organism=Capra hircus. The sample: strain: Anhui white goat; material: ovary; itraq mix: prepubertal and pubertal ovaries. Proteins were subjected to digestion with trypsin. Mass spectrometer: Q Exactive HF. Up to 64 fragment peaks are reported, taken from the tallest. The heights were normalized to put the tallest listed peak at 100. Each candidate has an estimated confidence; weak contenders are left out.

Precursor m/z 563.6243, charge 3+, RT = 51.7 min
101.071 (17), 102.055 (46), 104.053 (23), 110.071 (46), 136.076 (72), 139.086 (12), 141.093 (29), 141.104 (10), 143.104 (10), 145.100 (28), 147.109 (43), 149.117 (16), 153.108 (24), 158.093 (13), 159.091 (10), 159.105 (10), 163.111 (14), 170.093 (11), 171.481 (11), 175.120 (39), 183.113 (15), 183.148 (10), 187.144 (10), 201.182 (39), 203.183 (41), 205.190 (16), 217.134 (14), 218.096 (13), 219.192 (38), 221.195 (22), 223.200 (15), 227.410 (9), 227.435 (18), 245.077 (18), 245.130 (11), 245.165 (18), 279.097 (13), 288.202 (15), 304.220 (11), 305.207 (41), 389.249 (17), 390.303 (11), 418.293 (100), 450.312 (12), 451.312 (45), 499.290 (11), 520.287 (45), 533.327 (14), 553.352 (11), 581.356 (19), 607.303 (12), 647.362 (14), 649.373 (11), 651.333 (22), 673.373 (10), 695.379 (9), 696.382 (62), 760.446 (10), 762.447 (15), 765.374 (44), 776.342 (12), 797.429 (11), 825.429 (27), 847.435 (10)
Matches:
1) [+304.2054]-LYDEVNMMTIR - 99%
Calculated monoisotopic mass: 1687.8580 Da
Error: -4.1 ppm
Matched intensity: 40%
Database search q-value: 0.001
Identified fragments: 102.055 imm E, 104.053 imm M, 136.076 imm Y, 158.093 y1-NH3, 175.120 y1, 288.202 y2, 389.249 y3, 390.303 a1, 418.293 b1, 520.287 y4, 581.356 b2, 651.333 y5, 696.382 b3, 765.374 y6, 797.429 a4, 825.429 b4